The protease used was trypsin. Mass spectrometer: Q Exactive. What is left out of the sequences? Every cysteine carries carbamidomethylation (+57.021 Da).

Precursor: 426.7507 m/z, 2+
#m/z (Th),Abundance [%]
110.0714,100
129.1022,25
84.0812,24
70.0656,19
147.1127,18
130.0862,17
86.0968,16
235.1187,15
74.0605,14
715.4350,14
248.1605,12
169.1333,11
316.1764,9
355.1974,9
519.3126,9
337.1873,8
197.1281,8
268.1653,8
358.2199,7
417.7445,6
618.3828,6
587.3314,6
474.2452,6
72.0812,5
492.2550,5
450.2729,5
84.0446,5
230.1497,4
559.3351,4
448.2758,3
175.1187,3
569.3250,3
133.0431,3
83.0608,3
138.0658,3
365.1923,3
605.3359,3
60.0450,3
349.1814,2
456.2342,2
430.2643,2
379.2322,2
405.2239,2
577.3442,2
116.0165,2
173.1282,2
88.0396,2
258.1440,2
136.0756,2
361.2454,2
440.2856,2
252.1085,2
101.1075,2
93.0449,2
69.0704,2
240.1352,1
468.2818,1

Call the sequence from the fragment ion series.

Precursor (2+) at m/z 426.7507: neutral mass 851.487 Da.

Beginning at water plus a proton (19.018), read the y ions from the C-terminus:
y1 147.1127: +128.0949 = K
y2 248.1605: +101.0478 = T
y3 361.2454: +113.0849 = L/I
y4 448.2758: +87.0304 = S
y5 519.3126: +71.0368 = A
y6 618.3828: +99.0702 = V
y7 715.4350: +97.0522 = P
The gap from the last y ion to the whole peptide (MH+) is 137.06, which corresponds to H

In the b series, reading runs from the N-terminus and begins at a proton (1.007):
b2 235.1187: +234.1114 = a gap consistent with A + Y, or F + S, or H + P
b4 405.2239: +170.1052 = a gap consistent with A + V, or G + L/I
b5 492.2550: +87.0311 = S
b6 605.3359: +113.0809 = L/I
Last b ion to MH+ minus water: 229.15 = a gap consistent with K + T

The matched peptide reads HPVASITK and has a calculated mass of 851.487 Da. Telling L from I takes more than these masses.

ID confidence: confident, 99%
Assignments: {"60.0450": "imm(S)", "70.0656": "imm(P)", "72.0812": "imm(V)", "74.0605": "imm(T)", "84.0812": "imm(K-NH3)", "86.0968": "imm(L/I)", "101.1075": "imm(K)", "110.0714": "imm(H)", "129.1022": "y1-H2O", "130.0862": "y1-NH3", "147.1127": "y1", "169.1333": "PV-CO internal", "197.1281": "PV internal", "230.1497": "y2-H2O", "235.1187": "b2", "240.1352": "VAS-H2O internal", "248.1605": "y2", "258.1440": "VAS internal", "268.1653": "PVA internal", "316.1764": "b3-H2O", "355.1974": "PVAS internal", "358.2199": "y7^2+", "361.2454": "y3", "405.2239": "b4", "417.7445": "precursor-H2O^2+", "430.2643": "y4-H2O", "448.2758": "y4", "468.2818": "PVASI internal", "474.2452": "b5-H2O", "492.2550": "b5", "519.3126": "y5", "569.3250": "PVASIT internal", "577.3442": "a6", "587.3314": "b6-H2O", "605.3359": "b6", "618.3828": "y6", "715.4350": "y7"}